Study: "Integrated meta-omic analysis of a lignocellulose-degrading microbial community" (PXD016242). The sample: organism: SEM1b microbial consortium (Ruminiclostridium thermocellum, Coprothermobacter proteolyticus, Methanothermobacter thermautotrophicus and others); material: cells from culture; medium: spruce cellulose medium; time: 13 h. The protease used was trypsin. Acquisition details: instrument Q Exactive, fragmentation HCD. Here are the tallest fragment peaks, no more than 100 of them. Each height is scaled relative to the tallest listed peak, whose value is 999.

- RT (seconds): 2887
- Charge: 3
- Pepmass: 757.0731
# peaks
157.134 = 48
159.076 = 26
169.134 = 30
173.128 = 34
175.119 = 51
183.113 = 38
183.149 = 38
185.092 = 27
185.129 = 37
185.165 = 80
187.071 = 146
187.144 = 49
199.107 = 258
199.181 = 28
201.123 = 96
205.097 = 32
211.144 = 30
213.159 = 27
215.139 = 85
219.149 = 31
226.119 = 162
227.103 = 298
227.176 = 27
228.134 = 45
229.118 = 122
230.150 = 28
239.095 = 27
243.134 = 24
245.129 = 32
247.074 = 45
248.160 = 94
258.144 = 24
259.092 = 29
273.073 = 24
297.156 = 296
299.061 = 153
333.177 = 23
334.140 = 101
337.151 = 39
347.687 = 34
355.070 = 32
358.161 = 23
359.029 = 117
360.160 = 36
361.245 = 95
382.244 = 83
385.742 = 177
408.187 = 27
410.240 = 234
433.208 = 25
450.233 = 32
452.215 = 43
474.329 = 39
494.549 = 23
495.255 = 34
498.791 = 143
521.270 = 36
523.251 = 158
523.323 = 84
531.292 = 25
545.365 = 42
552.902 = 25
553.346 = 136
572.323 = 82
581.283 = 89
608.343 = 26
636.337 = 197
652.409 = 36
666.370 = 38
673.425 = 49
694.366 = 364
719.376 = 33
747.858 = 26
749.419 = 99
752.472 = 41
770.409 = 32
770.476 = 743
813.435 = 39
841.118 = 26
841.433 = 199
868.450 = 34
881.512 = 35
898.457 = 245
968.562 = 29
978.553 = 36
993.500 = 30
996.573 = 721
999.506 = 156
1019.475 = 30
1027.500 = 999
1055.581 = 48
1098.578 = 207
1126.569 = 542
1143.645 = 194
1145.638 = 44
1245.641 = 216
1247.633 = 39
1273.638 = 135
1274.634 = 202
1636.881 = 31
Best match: RFNYLFGEVFPEPQAILTK, 99%
PTMs: none | Molecular formula: C109H161N25O28 | Calculated mass: 2268.1943 Da | Mass error: +1.4 ppm | Bonds covered: 13 of 18 | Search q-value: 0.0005
Peak annotations:
1027.500: b8
770.476: y7
996.573: y9
1126.569: b9
694.366: b5
227.103: internal PE
297.156: internal PQA
199.107: internal PE-28
898.457: b7
410.240: internal PQAI
1245.641: a10
1098.578: a9
1274.634: b10 isotope
841.433: b6
636.337: internal PEPQAI
1143.645: y10
385.742: y7^2
226.119: internal PQ
523.251: internal PEPQA
999.506: a8
187.071: internal GE
498.791: y9^2
1273.638: b10
229.118: internal EV
334.140: internal FGE
201.123: internal EV-28
361.245: y3
248.160: y2
581.283: b4
215.139: internal LT
523.323: internal PQAIL
572.323: y10^2
673.425: y6
187.144: internal LT-28
157.134: internal AI-28
452.215: internal PEPQ
545.365: y5
752.472: y7-18
474.329: y4
666.370: a5
185.129: internal AI
978.553: y9-18
881.512: y8-18
347.687: b5^2
205.097: internal FG
245.129: internal FP
199.181: internal IL-28
230.150: y2-18
227.176: internal IL
159.076: internal GE-28
433.208: internal FGEV